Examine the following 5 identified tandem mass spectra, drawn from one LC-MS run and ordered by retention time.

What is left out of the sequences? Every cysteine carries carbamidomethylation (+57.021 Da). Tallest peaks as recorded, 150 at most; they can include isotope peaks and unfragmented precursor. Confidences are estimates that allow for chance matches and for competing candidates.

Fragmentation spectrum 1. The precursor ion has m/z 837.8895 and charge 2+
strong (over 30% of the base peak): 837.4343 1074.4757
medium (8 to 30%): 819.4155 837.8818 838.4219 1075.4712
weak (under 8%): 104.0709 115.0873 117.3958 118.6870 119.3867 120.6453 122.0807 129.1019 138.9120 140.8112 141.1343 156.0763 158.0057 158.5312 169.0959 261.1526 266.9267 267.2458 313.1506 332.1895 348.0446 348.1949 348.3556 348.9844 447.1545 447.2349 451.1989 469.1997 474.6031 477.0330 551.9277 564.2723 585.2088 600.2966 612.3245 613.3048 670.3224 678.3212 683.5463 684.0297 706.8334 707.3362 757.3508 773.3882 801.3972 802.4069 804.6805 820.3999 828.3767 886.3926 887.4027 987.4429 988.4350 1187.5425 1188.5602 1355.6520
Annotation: 156.0763 y1, 169.0959 PA internal, 313.1506 SGPA internal, 469.1997 b6-H2O, 600.2966 b7, 613.3048 y5, 670.3224 y6, 678.3212 y13 2+, 706.8334 y14 2+, 707.3362 y14 2+ 13C, 757.3508 y7, 828.3767 prec-H2O 2+, 886.3926 y8, 887.4027 y8 13C, 987.4429 y9, 1074.4757 y10, 1075.4712 y10 13C, 1187.5425 y11, 1355.6520 y13
First choice: SSSGPAISTESGAETRH at M+1 (confidence 0.99)
Precursor neutral mass: 1673.764 Da (M+1 peak)

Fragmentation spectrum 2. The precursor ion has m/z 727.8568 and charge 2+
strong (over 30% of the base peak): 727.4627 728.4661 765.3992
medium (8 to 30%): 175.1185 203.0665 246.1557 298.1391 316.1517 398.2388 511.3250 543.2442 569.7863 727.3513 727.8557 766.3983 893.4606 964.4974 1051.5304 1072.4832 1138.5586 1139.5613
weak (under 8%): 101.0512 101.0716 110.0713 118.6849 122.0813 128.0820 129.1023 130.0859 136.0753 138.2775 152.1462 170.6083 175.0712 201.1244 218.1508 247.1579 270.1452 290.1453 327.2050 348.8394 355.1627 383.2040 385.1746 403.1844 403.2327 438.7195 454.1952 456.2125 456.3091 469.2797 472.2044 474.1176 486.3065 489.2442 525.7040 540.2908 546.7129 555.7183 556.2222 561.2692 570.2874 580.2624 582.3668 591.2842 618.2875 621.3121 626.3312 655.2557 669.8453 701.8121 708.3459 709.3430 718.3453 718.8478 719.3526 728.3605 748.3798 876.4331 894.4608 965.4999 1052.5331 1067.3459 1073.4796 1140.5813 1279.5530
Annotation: 101.0716 imm Q, 110.0713 imm H, 175.0712 a2, 175.1185 y1, 201.1244 SL internal, 203.0665 b2, 290.1453 y2, 298.1391 b3-H2O, 316.1517 b3, 383.2040 y6 2+, 385.1746 b4-H2O, 403.1844 b4, 403.2327 y3, 438.7195 y7-NH3 2+, 472.2044 b5-H2O, 540.2908 y4, 543.2442 b6-H2O, 561.2692 y10-NH3 2+, 569.7863 y10 2+, 570.2874 y10 2+ 13C, 626.3312 y11 2+, 669.8453 y12 2+, 718.3453 prec-H2O 2+, 718.8478 prec-NH3 2+, 719.3526 prec-NH3 2+ 13C, 748.3798 y6-NH3, 765.3992 y6, 766.3983 y6 13C, 876.4331 y7-NH3, 893.4606 y7, 894.4608 y7 13C, 964.4974 y8, 965.4999 y8 13C, 1051.5304 y9, 1052.5331 y9 13C, 1138.5586 y10, 1139.5613 y10 13C
First choice: DSLSSAQPQHLDR at M+1 (confidence 0.99)
Precursor neutral mass: 1453.699 Da (M+1 peak)

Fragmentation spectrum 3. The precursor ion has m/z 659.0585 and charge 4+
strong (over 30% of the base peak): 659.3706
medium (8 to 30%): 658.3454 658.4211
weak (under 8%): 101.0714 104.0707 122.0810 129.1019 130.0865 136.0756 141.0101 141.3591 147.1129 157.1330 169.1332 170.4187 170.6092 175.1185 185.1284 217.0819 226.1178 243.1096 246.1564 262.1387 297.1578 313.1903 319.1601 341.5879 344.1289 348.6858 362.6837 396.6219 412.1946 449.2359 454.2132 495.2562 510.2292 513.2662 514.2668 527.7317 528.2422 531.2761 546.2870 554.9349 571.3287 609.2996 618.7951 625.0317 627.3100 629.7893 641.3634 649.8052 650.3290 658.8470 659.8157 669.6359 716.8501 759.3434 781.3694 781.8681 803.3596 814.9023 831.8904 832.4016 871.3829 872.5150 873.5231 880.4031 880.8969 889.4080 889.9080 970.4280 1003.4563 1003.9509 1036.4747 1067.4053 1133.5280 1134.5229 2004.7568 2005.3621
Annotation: 101.0714 imm Q, 129.1019 y1-H2O, 130.0865 y1-NH3, 147.1129 y1, 169.1332 a2, 262.1387 y2, 297.1578 PQA internal, 344.1289 PMD internal, 510.2292 y9-NH3 2+, 528.2422 PQASGS internal, 554.9349 y15 3+, 609.2996 b7-H2O, 627.3100 b7, 716.8501 y13 2+, 781.3694 y14 2+, 781.8681 y14 2+ 13C, 831.8904 y15 2+, 880.4031 y16-H2O 2+, 880.8969 y16-H2O 2+ 13C, 889.4080 y16 2+, 889.9080 y16 2+ 13C, 970.4280 b10, 1003.4563 y18 2+, 1003.9509 y18 2+ 13C, 1036.4747 y9, 1133.5280 y10, 1134.5229 y10 13C
First choice: VPQASGSPMDTENGKPESSDKVEDK at M+1 (confidence 0.90)
Precursor neutral mass: 2632.205 Da (M+1 peak)

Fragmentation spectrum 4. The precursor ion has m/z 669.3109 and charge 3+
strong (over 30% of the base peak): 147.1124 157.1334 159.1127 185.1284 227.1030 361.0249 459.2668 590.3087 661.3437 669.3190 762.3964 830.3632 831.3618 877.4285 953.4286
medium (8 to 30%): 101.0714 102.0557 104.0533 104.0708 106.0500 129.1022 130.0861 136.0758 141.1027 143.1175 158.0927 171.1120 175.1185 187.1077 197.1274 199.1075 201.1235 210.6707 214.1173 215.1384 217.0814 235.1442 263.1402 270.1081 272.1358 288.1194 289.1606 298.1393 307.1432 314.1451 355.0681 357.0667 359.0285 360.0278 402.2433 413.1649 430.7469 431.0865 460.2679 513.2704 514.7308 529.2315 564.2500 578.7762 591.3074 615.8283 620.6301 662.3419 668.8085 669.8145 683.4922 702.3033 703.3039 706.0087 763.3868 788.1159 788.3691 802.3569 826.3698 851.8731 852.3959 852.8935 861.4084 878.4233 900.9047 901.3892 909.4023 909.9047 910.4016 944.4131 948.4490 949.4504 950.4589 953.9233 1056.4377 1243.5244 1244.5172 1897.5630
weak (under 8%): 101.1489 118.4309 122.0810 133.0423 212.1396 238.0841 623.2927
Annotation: 101.0714 imm Q, 102.0557 imm E, 104.0533 imm M, 143.1175 GL-CO internal, 158.0927 y1-NH3, 159.1127 a2, 171.1120 GL internal, 175.1185 y1, 187.1077 b2, 199.1075 PE-CO internal, 217.0814 DT internal, 227.1030 PE internal, 270.1081 ADT-H2O internal, 272.1358 y3-NH3, 288.1194 ADT internal, 289.1606 y3, 298.1393 PEA internal, 402.2433 y4, 413.1649 b4-H2O, 459.2668 y5, 460.2679 y5 13C, 529.2315 ERDQ internal, 564.2500 b10 2+, 578.7762 y12-H2O 2+, 590.3087 y6, 591.3074 y6 13C, 661.3437 y7, 662.3419 y7 13C, 702.3033 b6, 703.3039 b6 13C, 762.3964 y8, 830.3632 b7, 831.3618 b7 13C, 877.4285 y9, 900.9047 y17-NH3 2+, 909.4023 y17 2+, 909.9047 y17 2+ 13C, 910.4016 y17 2+ 13C2, 944.4131 y18-NH3 2+, 948.4490 y10, 949.4504 y10 13C, 950.4589 y10 13C2
First choice: VSDERDQPEADTAMGLGGR at M+2 (confidence 0.99)
Precursor neutral mass: 2004.911 Da (M+2 peak)

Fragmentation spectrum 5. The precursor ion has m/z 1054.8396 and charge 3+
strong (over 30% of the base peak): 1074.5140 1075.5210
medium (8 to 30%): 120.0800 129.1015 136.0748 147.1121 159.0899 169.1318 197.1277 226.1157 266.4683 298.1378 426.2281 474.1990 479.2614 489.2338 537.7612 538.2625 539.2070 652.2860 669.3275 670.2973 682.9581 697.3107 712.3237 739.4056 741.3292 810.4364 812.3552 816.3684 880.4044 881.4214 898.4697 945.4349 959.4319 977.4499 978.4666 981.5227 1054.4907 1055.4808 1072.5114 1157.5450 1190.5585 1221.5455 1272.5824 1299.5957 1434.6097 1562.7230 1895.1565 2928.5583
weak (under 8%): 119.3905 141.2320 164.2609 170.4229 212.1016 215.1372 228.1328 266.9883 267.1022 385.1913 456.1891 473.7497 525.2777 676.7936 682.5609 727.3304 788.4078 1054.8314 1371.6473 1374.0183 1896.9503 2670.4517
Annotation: 120.0800 imm F, 129.1015 y1-H2O, 136.0748 imm Y, 147.1121 y1, 159.0899 imm W, 169.1318 PV-CO internal, 197.1277 PV internal, 212.1016 PN internal, 215.1372 TI internal, 298.1378 AEP internal, 426.2281 PNTI internal, 489.2338 y8 2+, 537.7612 y9 2+, 538.2625 y9 2+ 13C, 539.2070 b5-H2O, 652.2860 b6-H2O, 670.2973 b6, 712.3237 y5, 741.3292 b7, 812.3552 b8, 880.4044 y7, 945.4349 y18 2+, 959.4319 b9, 977.4499 y8, 1054.4907 prec 3+, 1054.8314 prec 3+ 13C, 1072.5114 b10, 1074.5140 y9, 1075.5210 y9 13C, 1157.5450 y10-CH4SO, 1221.5455 y10, 1272.5824 b12, 1562.7230 y15
First choice: EDPNTIAAFIAEPVMGAGGVM[+15.9949]PPPATYWDK at M+1 (confidence 0.90)
Precursor neutral mass: 3161.497 Da (M+1 peak)

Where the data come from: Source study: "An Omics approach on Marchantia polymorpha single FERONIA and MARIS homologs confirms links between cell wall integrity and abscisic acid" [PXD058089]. The sample was taken from Marchantia polymorpha. Sample conditions: run type: fraction series; material: thallus with rhizoids; pooled conditions: Tak-1, Tak-2, Mpfer-1, Mpmri-1; extract: strong cation exchange fractionation; fraction: SCX fraction 6. Digestion: trypsin. Instrument: Q Exactive Plus; fragmentation: HCD.